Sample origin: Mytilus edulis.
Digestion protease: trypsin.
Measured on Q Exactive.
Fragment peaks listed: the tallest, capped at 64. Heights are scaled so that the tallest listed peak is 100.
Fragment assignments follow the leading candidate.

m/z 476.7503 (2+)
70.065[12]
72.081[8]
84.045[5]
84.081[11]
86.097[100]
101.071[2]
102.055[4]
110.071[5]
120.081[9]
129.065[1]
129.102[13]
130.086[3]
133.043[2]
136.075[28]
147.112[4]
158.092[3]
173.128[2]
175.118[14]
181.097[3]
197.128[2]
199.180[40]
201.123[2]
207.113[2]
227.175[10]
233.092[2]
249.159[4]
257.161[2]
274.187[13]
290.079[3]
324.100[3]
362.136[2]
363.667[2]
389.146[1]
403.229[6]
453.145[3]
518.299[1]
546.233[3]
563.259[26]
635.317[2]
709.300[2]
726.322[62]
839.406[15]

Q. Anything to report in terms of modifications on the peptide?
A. Yes, the peptide bears carbamidomethylation on C4.

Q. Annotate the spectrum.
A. 175.118 is y1 | 274.187 is y2 | 403.229 is y3 | 563.259 is y4 | 726.322 is y5 | 363.667 is y5²⁺ | 839.406 is y6 | 227.175 is b2 | 158.092 is y1-NH3 | 257.161 is y2-NH3 | 546.233 is y4-NH3 | 709.300 is y5-NH3 | 199.180 is a2 | 290.079 is int(C(+57.02)E) | 324.100 is int(YC(+57.02)) | 389.146 is int(C(+57.02)EV) | 453.145 is int(YC(+57.02)E) | 72.081 is V immonium | 84.045 is E-H2O immonium | 86.097 is L/I immonium | 102.055 is E immonium | 133.043 is C(cam) immonium | 136.075 is Y immonium

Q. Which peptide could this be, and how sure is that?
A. LLYC(+57.02)EVR (firm, 99%)

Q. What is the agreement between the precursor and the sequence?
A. Error +1.3 ppm vs. calculated m/z 476.7497.